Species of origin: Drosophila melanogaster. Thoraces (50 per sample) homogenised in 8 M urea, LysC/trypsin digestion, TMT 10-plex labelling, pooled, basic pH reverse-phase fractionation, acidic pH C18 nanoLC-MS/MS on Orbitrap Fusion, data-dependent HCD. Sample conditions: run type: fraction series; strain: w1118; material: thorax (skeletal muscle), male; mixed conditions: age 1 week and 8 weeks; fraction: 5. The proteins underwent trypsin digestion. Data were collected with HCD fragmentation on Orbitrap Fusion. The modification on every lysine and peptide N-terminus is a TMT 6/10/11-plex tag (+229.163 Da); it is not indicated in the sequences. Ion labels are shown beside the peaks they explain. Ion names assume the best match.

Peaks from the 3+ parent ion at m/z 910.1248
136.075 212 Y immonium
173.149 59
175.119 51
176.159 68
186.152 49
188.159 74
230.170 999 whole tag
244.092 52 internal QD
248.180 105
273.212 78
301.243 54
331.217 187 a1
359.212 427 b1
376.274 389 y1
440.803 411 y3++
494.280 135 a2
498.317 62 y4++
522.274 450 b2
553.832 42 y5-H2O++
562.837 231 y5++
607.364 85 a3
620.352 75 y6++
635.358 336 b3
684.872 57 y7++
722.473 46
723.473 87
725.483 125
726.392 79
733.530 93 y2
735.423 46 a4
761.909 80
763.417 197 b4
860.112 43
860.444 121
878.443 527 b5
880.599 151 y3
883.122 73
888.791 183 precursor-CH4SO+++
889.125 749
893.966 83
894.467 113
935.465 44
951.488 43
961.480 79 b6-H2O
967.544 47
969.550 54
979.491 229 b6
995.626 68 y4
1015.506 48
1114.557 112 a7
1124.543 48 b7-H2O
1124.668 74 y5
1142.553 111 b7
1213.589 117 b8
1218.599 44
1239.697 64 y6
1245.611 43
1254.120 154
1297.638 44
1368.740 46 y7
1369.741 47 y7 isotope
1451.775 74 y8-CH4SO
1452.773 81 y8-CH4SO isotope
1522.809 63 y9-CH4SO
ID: EYLQDTYAM[+15.9949]EDEDFKK
ID confidence: firm
Could also be: none close
Molecular formula: C113[13C]12H189N22[15N]3O40S
Mass error: -1.2 ppm
Explained intensity: 71%
Cleavages seen: 15 of 15
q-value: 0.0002
Protein: Reticulocalbin-3 (CG9112, Q7K1W8)
Observed mass: 2727.353 Da
Order taken from the database: none